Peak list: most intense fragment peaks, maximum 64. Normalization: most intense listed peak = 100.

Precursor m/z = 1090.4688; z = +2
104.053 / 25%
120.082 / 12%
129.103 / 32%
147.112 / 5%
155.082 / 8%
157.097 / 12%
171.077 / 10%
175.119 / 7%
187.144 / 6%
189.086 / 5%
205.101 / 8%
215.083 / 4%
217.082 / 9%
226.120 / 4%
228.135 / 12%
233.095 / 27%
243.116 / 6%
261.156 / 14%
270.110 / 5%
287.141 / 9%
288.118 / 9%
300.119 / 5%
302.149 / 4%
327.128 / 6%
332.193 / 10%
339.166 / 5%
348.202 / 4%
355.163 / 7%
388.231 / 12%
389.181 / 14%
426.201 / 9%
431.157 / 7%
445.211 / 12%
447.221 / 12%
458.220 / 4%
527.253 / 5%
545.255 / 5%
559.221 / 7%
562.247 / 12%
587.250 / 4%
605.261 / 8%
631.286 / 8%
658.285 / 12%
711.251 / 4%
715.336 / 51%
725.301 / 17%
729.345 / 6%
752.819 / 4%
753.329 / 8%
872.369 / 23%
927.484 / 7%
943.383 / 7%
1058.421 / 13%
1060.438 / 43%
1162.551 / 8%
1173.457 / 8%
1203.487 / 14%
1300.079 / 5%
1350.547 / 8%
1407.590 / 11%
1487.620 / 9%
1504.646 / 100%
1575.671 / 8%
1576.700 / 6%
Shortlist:
1) GVMTSEAPGFE(me)GMFYDDANK - good, 90%
Molecular formula: C95H138N22O33S2; Monoisotopic mass: 2178.9238 Da; Error: -0.3 ppm; Bonds covered: 15 of 19; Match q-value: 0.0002; Source protein: Isoleucine--tRNA ligase (ileS, Q45477); Location: 352-371; Protein's organism: Bacillus subtilis; Residues the ladder does not order: G1-V2, M3-T4, S5-E6, G12-M13
Marked peaks: {"1504.65": "y13", "1060.44": "y9", "129.10": "a2", "233.10": "internal MT", "104.05": "immonium M", "872.37": "y7", "725.30": "y6", "1203.49": "y10", "261.16": "y2", "389.18": "b4", "658.29": "b7-H2O", "447.22": "y4", "562.25": "y5", "157.10": "b2", "120.08": "immonium F", "1407.59": "y12", "171.08": "internal TS-H2O", "332.19": "y3", "288.12": "internal SEA", "1487.62": "y13-NH3", "217.08": "internal SE", "155.08": "internal PG", "205.10": "internal MT-CO", "605.26": "b6", "1350.55": "y11", "1575.67": "y14", "355.16": "internal EAPG", "270.11": "internal SEA-H2O", "189.09": "internal TS", "147.11": "y1", "302.15": "internal PGF", "226.12": "internal APG", "215.08": "internal MT-H2O", "752.82": "y13++", "587.25": "b6-H2O"}

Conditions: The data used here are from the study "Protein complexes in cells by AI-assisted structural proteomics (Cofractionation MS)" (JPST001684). Origin (species): Bacillus subtilis subsp. subtilis str. 168. The sample: strain: 168. For digestion, trypsin was used. Instrument used: Q Exactive.